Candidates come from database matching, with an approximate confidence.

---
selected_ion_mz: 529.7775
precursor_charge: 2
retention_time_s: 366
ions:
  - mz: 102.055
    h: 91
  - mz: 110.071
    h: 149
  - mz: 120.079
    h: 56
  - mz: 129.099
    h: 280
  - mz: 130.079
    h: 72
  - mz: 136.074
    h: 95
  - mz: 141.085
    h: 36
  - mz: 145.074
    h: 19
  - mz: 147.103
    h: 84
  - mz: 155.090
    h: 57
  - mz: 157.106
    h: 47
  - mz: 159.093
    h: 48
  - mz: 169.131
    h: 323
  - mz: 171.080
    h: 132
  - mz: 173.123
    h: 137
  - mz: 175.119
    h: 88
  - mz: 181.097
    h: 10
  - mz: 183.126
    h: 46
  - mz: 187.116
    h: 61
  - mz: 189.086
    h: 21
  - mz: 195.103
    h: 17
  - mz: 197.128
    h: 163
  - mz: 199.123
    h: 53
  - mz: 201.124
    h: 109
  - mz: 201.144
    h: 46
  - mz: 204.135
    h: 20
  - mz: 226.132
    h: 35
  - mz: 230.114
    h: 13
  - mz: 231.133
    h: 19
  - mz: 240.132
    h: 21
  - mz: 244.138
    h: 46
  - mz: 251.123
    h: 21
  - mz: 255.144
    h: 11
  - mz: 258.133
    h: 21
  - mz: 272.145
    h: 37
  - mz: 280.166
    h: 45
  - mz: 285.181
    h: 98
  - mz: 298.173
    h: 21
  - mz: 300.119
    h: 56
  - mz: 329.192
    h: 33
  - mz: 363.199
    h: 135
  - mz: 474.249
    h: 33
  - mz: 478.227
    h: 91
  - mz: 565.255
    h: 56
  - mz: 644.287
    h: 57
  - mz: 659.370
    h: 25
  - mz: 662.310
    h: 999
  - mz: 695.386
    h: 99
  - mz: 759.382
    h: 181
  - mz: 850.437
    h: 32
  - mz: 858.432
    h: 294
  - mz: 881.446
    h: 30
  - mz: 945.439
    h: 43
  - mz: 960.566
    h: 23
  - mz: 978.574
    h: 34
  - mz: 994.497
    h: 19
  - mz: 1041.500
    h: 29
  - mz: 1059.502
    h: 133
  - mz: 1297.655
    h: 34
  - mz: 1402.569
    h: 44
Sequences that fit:
#1 VTPVPSDSTR: firm
Modified residues: none
Bonds covered: 7 of 9
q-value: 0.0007
Neutral mass: 1057.540 Da
Cleavage: one end was not made by the enzyme
Order not fixed by the main ion series: V1-T2, S8-T9
What each peak is: y1 = 175.12, b2 = 201.12, b3-18 = 280.17, b3 = 298.17, int(PSD) = 300.12, y3 = 363.20, y4 = 478.23, y5 = 565.26, y6 = 662.31, y8 = 858.43

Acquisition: Enzyme: trypsin.